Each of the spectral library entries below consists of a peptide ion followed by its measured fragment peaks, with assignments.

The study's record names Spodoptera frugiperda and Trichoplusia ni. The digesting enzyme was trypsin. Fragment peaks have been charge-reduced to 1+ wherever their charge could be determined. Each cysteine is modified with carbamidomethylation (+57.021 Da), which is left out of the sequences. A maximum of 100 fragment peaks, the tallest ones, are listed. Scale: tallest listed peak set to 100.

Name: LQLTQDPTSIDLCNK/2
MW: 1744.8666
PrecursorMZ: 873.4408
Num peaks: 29
120.081 3
129.102 5 y1-H2O
131.118 18
143.992 4
147.113 4 y1
154.885 4
178.211 18
214.156 5 a2
225.124 18 b2-NH3
242.150 87 b2
261.159 4 y2
355.235 9 b3
376.729 4
421.187 17 y3
458.225 7 internal LTQD
534.272 19 y4
648.338 8
649.308 22
680.335 4
704.273 5
1047.517 100 y9
1162.539 21 y10
1163.557 15
1273.573 7 y11-NH3
1391.645 19 y12
1392.677 8
1504.741 7 y13
1505.756 7 y13 M+1
1621.773 5
Conf.: 99%

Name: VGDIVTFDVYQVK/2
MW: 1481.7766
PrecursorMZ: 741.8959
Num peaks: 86
120.081 2 imm F
129.102 3 a2
130.086 2 y1-NH3
136.076 2 imm Y
147.113 3 y1
149.045 2
157.097 5 b2
175.119 1
178.211 3
181.097 2
185.165 4 internal IV-CO
199.108 4
199.144 3
200.139 3
201.105 3
201.123 15 internal VT
209.093 2
213.161 3 internal IV
227.103 3
229.121 3
246.182 6 y2
258.146 4
272.124 78 b3
286.140 14 internal GDI
292.130 7 internal YQ
299.062 7
326.173 4
340.133 8
356.229 5 y3-H2O
357.213 48 y3-NH3
359.029 4
362.171 3 internal FDV
364.150 9 internal TFD
371.194 8
374.240 10 y3
385.209 24 b4
391.199 5 internal VYQ
409.192 2
435.226 3
437.186 9
438.271 2
439.257 3
445.208 2
456.283 6 a5
463.220 11 internal VTFD
468.244 3
484.282 4 b5
486.259 3
500.266 14 y8^2+
506.239 9
537.304 23 y4
544.275 2
608.274 5
626.283 5
636.372 16 y5
653.295 3
707.337 3
725.352 2
736.335 3
737.327 1
751.399 18 y6
754.347 7
797.428 3
797.434 15
798.435 32
835.409 3
836.397 2
853.411 9
898.469 30 y7
928.472 1 b9-H2O
929.477 2
930.474 2
934.486 1
952.481 3
982.496 2 y8-NH3
999.516 98 y8
1027.530 36
1080.574 4 y9-H2O
1098.584 69 y9
1122.571 4
1124.583 100
1211.674 4 y10
1212.650 3
1255.625 5
1326.687 3 y11
1383.721 10 y12
Conf.: 99%

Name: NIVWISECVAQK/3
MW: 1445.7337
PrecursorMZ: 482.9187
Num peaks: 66
120.081 9
127.086 13
129.066 5
129.102 9 y1-H2O
130.087 9 y1-NH3
133.043 13 imm C(cam)
136.076 5
141.102 14
143.117 5
147.113 29 y1
147.414 16
147.422 8
147.891 6
155.118 8
159.092 26 imm W
172.299 5
178.212 16
183.113 24 internal IS-H2O
183.149 6
185.129 8
187.087 12
189.087 8 internal SE-CO
198.128 6
199.181 5
200.140 100 a2
201.123 12 internal IS
209.165 28
217.083 9 internal SE
228.135 74 b2
232.111 13 internal CV-CO
256.093 23
258.144 26 y2-NH3
260.108 10 internal CV
260.140 24
272.176 13
275.172 23 y2
282.664 10
284.198 34
286.155 38 internal VW
311.171 7
327.131 30
327.203 93 b3
346.210 73 y3
351.206 10
353.145 88
355.272 10
369.176 12
371.136 8
383.265 24
398.169 11
414.216 7
438.235 10
440.218 10
445.279 27 y4
466.231 55
504.279 7
513.281 49 b4
605.309 92 y5
626.378 7
678.387 53
720.094 7
734.349 53 y6
740.387 7
821.382 81 y7
853.505 7
934.471 29 y8
Conf.: 99%

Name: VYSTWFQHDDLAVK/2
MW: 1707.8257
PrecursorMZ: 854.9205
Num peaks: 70
120.081 4 imm F
129.102 17 y1-H2O
130.086 19 y1-NH3
136.076 61 imm Y
143.005 3
147.113 40 y1
159.091 21 imm W
171.078 4
182.525 4
187.087 3
188.721 3
200.397 3
235.145 91 a2
246.181 29 y2
260.140 6 internal TW-CO
263.139 49 b2
288.136 4 internal TW
317.219 8 y3
332.162 18 b3-H2O
334.142 5
350.174 14 b3
357.157 7
368.120 6 internal HDD
415.190 6
430.302 20 y4
433.209 16 b4-H2O
479.151 5
481.204 6 internal HDDL
487.996 4
488.225 5
523.288 5
545.329 7 y5
552.243 19
619.283 7 b5-H2O
629.817 5 y10^2+
643.250 15
651.312 8
660.358 17 y6
680.326 15
723.864 19 y12^2+
724.355 6
728.341 6
743.206 4
780.368 5
797.418 56 y7
827.369 16
902.391 7
907.459 5 y8-H2O
908.444 25 y8-NH3
925.477 27 y8
926.449 19
1013.437 8
1017.404 14
1037.514 6
1072.539 100 y9
1112.506 6
1130.488 15
1201.527 28
1213.573 6
1258.624 58 y10
1279.537 25 b10
1300.595 7
1301.583 6
1359.674 17 y11
1360.658 6
1364.602 6
1365.578 6
1392.621 15 b11
1446.701 58 y12
1463.656 44 b12
Conf.: 99%